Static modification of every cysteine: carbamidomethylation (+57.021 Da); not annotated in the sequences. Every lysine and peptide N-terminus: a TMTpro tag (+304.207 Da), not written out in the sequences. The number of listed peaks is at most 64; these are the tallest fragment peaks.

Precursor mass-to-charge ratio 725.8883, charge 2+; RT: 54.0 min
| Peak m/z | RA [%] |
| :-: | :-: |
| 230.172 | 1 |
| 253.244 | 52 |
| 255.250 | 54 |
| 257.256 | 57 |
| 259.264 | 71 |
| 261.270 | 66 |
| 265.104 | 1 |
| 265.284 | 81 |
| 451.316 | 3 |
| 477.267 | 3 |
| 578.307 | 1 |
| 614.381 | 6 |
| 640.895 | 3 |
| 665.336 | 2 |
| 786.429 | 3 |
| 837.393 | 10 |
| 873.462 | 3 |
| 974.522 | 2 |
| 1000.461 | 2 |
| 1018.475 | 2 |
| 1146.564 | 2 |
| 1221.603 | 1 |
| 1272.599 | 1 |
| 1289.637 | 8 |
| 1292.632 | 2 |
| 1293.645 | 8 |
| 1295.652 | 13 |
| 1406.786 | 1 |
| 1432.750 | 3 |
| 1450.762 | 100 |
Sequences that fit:
#1 GDTSGDYK (prob. 0.90)
Modified residues: only the fixed ones
Formula: C50[13C]14H101N11[15N]4O22
Share of listed intensity explained: 24%
Cleavages seen: 5 of 7
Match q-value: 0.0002
Interpreted peaks:
precursor: 1450.762
b6: 837.393
y2: 614.381
b2: 477.267
y1: 451.316
y5: 873.462
y4: 786.429
b4: 665.336
b7: 1000.461
y6: 974.522
b3: 578.307

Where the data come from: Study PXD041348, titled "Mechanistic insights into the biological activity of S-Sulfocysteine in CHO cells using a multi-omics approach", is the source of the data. In terms of species, the sample is from Cricetulus griseus. Recorded for this sample: run type: fraction series; strain: CHO-K1 GS; material: cells; extract: tryptic peptides, high pH reversed-phase fraction; fraction: fraction 2. Digest: trypsin. MS used: timsTOF Pro.